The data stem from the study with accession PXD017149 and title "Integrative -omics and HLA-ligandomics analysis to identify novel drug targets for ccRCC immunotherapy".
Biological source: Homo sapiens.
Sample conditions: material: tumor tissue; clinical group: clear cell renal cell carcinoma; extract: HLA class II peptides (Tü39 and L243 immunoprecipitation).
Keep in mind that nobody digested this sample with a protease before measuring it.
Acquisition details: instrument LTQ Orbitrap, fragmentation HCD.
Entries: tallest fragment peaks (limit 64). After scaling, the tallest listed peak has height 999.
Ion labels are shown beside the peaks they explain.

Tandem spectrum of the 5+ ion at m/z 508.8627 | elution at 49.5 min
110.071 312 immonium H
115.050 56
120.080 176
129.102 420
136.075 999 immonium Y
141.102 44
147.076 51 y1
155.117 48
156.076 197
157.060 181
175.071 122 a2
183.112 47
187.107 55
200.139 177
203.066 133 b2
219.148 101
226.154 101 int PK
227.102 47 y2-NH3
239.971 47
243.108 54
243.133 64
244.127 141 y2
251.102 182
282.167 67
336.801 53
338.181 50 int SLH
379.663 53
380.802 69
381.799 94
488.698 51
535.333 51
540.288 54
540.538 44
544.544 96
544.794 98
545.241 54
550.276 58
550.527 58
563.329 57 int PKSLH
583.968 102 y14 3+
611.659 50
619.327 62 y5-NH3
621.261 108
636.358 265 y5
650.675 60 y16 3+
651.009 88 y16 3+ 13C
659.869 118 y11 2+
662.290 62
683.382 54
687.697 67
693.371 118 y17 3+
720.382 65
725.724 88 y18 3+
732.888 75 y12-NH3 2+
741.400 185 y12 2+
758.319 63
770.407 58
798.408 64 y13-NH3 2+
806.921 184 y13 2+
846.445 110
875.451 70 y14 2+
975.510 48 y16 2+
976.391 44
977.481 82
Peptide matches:
#1 SDYPKSLHMYANRLLDHRVPQ - 99%
Monoisotopic mass: 2539.2754 Da
Matched intensity: 50%
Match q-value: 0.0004
Taxon: Homo sapiens
Residues the ladder does not order: S1-D2, S6-L7, A11-D16, H17-V19